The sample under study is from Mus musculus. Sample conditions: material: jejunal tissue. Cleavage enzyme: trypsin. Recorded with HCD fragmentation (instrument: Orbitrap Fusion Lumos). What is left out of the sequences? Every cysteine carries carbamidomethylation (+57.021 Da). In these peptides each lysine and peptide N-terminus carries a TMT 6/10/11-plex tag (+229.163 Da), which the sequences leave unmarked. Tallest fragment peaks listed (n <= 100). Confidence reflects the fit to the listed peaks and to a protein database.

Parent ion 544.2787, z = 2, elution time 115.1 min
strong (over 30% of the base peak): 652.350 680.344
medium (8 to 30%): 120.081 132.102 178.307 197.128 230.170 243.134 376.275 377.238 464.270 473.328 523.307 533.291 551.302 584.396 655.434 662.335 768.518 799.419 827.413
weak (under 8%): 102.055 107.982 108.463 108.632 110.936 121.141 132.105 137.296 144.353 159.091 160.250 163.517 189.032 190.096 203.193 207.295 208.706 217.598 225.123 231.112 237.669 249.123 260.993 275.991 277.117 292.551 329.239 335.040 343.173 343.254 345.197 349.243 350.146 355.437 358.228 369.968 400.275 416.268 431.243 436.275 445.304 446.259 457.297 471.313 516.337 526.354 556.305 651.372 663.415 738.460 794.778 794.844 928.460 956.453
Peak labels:
mz,ion
132.10,y1+
377.24,b1+
464.27,b2+
551.30,b3+
680.34,b4+
827.41,b5+
956.45,b6+
243.13,y2-H2O+
446.26,b2-H2O+
533.29,b3-H2O+
662.34,b4-H2O+
349.24,a1+
436.28,a2+
523.31,a3+
652.35,a4+
799.42,a5+
928.46,a6+
249.12,EF-CO internal
277.12,EF internal
102.06,imm. E
120.08,imm. F
230.17,intact tag
Best candidate: FSSEFEL
P(correct): 0.98
Other possibilities: -
PTMs: only the fixed ones | Formula: C48[13C]4H75N8[15N]O16 | Calculated monoisotopic mass: 1086.5436 Da | Error: -0.7 ppm | Intensity explained: 65% | Bond coverage: 6 of 6 | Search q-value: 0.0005 | Species: Mus musculus | Precursor neutral mass: 1086.543 Da | Residues whose order the peaks leave open: none